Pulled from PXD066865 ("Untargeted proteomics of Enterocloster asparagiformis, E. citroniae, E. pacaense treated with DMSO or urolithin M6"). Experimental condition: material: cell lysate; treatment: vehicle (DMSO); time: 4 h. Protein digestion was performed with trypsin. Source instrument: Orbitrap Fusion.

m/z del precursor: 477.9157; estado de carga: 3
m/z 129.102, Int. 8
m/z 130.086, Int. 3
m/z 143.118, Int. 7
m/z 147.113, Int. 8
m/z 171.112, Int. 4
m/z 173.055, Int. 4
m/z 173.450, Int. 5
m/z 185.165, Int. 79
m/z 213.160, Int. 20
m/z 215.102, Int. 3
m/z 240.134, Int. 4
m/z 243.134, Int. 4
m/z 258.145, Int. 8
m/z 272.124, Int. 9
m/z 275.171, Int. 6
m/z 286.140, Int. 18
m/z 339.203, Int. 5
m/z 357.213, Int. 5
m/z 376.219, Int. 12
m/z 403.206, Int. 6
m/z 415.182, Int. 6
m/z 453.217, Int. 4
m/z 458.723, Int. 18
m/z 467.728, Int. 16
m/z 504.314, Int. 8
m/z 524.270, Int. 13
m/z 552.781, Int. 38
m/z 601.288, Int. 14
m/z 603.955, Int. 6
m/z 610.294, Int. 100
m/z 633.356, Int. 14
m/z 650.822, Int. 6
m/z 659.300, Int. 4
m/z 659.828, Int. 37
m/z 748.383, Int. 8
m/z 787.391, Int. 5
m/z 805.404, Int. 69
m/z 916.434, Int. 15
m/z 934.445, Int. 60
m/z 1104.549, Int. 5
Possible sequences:
* IVDGLEGDEKTGAK: 99%
Chemical formula: C60H102N16O24; Mass error: -0.0 ppm; Matched intensity: 95%; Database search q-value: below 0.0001; From protein: Chaperonin GroEL (groL, A0A3E2VRF1); Taxon: Enterocloster citroniae; Observed mass: 1430.725 Da; Residues the ladder does not order: G12-A13
Assigned peaks:
129.102  y1-H2O
130.086  y1-NH3
143.118  int(GL-CO)
147.113  y1
171.112  int(GL)
173.055  int(DG)
185.165  a2
213.160  b2
215.102  int(VD)
243.134  int(LE)
258.145  y3-NH3
272.124  int(VDG)
275.171  y3
286.140  int(DGL)
376.219  y4
403.206  y8++
415.182  int(DGLE)
458.723  y9-H2O++
467.728  y9++
504.314  y5
524.270  y10++
552.781  y11++
601.288  y12-H2O++
610.294  y12++
633.356  y6
650.822  y13-H2O++
659.828  y13++
748.383  y7
787.391  y8-H2O
805.404  y8
916.434  y9-H2O
934.445  y9
1104.549  y11